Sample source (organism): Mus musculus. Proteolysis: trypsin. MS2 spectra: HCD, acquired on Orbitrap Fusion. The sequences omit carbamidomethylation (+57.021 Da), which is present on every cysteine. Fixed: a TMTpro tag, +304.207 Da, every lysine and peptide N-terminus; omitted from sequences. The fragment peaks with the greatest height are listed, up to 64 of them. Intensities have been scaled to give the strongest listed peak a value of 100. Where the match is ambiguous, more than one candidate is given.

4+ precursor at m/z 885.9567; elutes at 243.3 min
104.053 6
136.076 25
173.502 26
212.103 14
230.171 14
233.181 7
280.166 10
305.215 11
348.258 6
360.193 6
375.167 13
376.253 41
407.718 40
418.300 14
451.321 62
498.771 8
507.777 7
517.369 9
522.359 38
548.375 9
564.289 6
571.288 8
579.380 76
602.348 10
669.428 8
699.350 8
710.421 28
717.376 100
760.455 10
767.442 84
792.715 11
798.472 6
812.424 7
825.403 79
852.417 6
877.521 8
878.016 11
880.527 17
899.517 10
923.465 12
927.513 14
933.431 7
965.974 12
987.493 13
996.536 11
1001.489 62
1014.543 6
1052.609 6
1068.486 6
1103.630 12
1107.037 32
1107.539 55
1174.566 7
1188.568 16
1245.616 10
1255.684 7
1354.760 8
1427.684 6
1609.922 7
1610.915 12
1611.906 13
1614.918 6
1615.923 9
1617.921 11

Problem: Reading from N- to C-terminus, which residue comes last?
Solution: Residue: lysine (K).

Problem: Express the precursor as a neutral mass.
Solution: Subtract 1.00728 from the m/z and multiply the result by 4: 3539.798 Da.

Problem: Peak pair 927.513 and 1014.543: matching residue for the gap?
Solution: They sit 87.030 apart, and that matches serine (S) (residue mass 87.032).

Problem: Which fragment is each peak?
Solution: 104.053 is immonium M, 136.076 is immonium Y, 212.103 is int. PN, 305.215 is cleaved tag, 348.258 is a1, 375.167 is int. PNY, 376.253 is b1, 451.321 is y1, 522.359 is y2, 579.380 is y3, 602.348 is b3, 710.421 is y4, 717.376 is b4, 767.442 is y5, 825.403 is b12++, 880.527 is y6, 899.517 is a6, 927.513 is b6, 965.974 is b15++, 996.536 is b7-H2O, 1001.489 is b16++, 1014.543 is b7, 1052.609 is y8, 1107.037 is b18++, 1107.539 is b18++ isotope, 1188.568 is b19++

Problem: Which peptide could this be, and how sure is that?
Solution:
1. APEDPLSMSCTRPPSAPNYLTAIGMGAK, probability 0.99

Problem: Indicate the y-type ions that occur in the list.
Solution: y1, y2, y3, y4, y5, y6 and y8.